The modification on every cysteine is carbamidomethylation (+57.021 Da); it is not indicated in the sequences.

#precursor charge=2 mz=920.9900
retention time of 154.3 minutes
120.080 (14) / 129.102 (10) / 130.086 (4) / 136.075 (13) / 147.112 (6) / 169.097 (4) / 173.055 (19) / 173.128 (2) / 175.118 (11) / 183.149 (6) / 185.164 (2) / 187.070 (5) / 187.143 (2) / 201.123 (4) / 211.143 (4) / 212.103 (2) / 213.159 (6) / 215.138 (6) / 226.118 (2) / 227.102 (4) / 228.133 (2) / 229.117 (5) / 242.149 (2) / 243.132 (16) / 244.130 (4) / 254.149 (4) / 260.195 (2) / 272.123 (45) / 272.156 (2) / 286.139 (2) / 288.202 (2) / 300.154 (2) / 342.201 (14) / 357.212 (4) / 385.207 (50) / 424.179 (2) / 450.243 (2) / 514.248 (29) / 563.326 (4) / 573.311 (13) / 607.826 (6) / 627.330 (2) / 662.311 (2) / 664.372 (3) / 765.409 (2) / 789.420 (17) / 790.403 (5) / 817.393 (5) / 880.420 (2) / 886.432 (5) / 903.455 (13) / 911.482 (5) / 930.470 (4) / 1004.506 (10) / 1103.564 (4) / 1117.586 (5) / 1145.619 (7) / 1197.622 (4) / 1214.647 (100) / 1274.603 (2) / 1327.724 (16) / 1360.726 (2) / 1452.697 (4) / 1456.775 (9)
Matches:
#1 [+43.0058]-EVIELPLTNPELFQR | 99%
Mods: carbamylation on the N-terminus | Chemical formula: C83H133N21O26 | Mass error: -4.1 ppm | Matched intensity: 77% | From protein: 26S proteasome regulatory subunit 10B (PSMC6, P62333) | Residues: 147-161 | Precursor neutral mass: 1839.965 Da | Order not fixed by the main ion series: P10-E11, F13-Q14
Matched peaks:
m/z 120.080: Imm-F
m/z 173.055: b(1)
m/z 175.118: y(1)
m/z 183.149: internal LP-CO
m/z 185.164: internal VI-CO
m/z 187.143: internal LT-CO
m/z 211.143: internal LP
m/z 212.103: internal NP
m/z 213.159: internal VI
m/z 215.138: internal LT
m/z 227.102: internal PE
m/z 243.132: internal IE
m/z 244.130: a(2)
m/z 272.123: b(2)
m/z 342.201: internal VIE
m/z 357.212: a(3)
m/z 385.207: b(3)
m/z 450.243: y(3)
m/z 514.248: b(4)
m/z 563.326: y(4)
m/z 607.826: y(10)^2
m/z 627.330: b(5)
m/z 664.372: y(11)^2
m/z 789.420: y(6)
m/z 886.432: y(7)-NH3
m/z 903.455: y(7)
m/z 1004.506: y(8)
m/z 1117.586: y(9)
m/z 1197.622: y(10)-NH3
m/z 1214.647: y(10)
m/z 1327.724: y(11)
m/z 1456.775: y(12)

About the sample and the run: The sample comes from Homo sapiens. Conditions of this sample: run type: fraction series; strain: HEK293; material: cells; dose: 1 mg peptide; fraction: 01. The proteins were cleaved with trypsin. The fragmentation method was HCD.